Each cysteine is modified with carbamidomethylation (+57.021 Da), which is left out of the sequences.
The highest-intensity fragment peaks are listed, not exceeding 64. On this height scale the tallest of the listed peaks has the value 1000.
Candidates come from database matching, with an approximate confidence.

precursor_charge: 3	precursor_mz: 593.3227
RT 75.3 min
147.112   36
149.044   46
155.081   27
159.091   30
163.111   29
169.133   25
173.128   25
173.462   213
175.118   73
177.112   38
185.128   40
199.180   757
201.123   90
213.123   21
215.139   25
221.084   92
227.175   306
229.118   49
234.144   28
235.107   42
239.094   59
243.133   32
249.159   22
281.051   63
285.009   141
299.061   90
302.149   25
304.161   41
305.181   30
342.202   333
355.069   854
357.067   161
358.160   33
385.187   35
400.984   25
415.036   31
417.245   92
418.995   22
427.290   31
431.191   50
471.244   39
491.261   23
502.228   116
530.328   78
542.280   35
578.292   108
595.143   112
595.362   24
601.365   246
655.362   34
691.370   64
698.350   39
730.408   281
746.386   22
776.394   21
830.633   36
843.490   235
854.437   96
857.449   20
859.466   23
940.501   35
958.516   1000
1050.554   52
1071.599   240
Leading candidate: LIPGFEAPVYISWASK
Probability correct: 0.99
Also possible: nothing close
Monoisotopic mass: 1776.9451 Da
Error: +0.7 ppm
Backbone bonds with an ion: 9 of 15
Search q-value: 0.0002
Precursor neutral mass: 1776.946 Da
Order not shown by the fragments: P3-A7, P8-V9
Matched peaks: 199.18 [a2], 227.18 [b2], 502.23 [int PGFEA], 578.29 [y5], 854.44 [y7], 691.37 [y6], 1050.55 [y9], 431.19 [int PGFE], 147.11 [y1], 159.09 [imm W], 305.18 [y3], 234.14 [y2], 302.15 [int PGF], 491.26 [y4], 746.39 [int PVYISW], 776.39 [y14++]

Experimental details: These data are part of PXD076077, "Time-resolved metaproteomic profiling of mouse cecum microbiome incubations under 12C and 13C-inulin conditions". Protease: trypsin. MS instrument: Orbitrap Fusion | fragmentation: HCD.